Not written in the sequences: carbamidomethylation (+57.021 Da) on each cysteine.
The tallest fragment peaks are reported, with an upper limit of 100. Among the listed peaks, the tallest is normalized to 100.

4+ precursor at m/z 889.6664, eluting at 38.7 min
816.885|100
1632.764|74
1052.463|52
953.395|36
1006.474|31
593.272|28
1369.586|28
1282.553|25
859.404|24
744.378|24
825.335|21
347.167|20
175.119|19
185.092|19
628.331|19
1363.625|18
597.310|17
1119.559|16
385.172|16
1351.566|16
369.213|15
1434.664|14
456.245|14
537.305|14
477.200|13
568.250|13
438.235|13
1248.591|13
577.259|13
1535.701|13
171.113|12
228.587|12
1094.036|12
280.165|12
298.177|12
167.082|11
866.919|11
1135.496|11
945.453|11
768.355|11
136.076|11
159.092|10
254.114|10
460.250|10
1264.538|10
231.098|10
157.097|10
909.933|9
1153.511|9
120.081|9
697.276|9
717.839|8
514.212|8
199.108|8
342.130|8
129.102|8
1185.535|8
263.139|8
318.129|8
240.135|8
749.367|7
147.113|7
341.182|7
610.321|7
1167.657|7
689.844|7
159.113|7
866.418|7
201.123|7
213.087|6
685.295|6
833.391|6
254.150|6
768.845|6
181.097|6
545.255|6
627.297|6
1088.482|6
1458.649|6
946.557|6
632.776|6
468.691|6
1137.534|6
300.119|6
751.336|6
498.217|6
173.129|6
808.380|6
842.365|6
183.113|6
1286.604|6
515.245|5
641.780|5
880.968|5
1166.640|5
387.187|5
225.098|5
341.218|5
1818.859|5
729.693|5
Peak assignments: {"175.119": "y1", "347.167": "y3", "460.250": "y4", "597.310": "y5", "744.378": "y6", "859.404": "y7", "1006.474": "y8", "1119.559": "y9", "1248.591": "y10", "1363.625": "y11", "1434.664": "y12", "717.839": "y12²⁺", "1535.701": "y13", "768.355": "y13²⁺", "1632.764": "y14", "816.885": "y14²⁺", "866.418": "y15²⁺", "1818.859": "y16", "909.933": "y16²⁺", "945.453": "y17²⁺", "1094.036": "y20²⁺", "729.693": "y20³⁺", "697.276": "b6", "825.335": "b7", "953.395": "b8", "477.200": "b8²⁺", "1052.463": "b9", "1153.511": "b10", "577.259": "b10²⁺", "1282.553": "b11", "641.780": "b11²⁺", "1369.586": "b12", "685.295": "b12²⁺", "468.691": "b8-NH3²⁺", "1135.496": "b10-H2O", "568.250": "b10-H2O²⁺", "1264.538": "b11-H2O", "632.776": "b11-H2O²⁺", "1351.566": "b12-H2O", "157.097": "internal SP-CO", "167.082": "internal SP-H2O", "171.113": "internal IG", "173.129": "internal VT-CO", "181.097": "internal PT-H2O", "183.113": "internal VT-H2O", "185.092": "internal SP", "199.108": "internal PT", "201.123": "internal VT", "213.087": "internal TE-H2O", "231.098": "internal TE", "280.165": "internal PSL-H2O", "298.177": "internal PSL", "300.119": "internal TES-H2O", "318.129": "internal TES", "369.213": "internal PSLA", "385.172": "internal PTAD", "456.245": "internal PSLAS", "514.212": "internal PTADE", "627.297": "internal PTADEL", "120.081": "imm F", "866.919": "y15²⁺ M+1"}
Candidate peptides:
1) SDVEHEQQVTESPSLASVPTADELFDFHIGDR (confidence 0.99)
Mods: none | Formula: C153H231N41O57 | Precursor mass error: -2.0 ppm | Bonds covered: 23 of 31 | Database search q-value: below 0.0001 | Source protein: Centrosome-associated protein 350 (CEP350, Q5VT06) | Measured neutral mass: 3554.636 Da | Order taken from the database: S1-E6, P13-L15, G30-D31

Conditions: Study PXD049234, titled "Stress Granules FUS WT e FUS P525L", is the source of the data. This one is from Homo sapiens. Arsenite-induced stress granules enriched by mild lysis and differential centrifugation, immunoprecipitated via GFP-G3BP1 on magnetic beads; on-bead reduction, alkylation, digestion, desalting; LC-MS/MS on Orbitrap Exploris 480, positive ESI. Sample conditions: material: stress granule immunoprecipitate; genotype: FUS P525L; treatment: anti-GFP pull-down (GFP-G3BP1); stress: sodium arsenite 0.5 mM. Enzyme: trypsin. Tandem mass spectra were obtained on Orbitrap Exploris 480 by means of HCD fragmentation.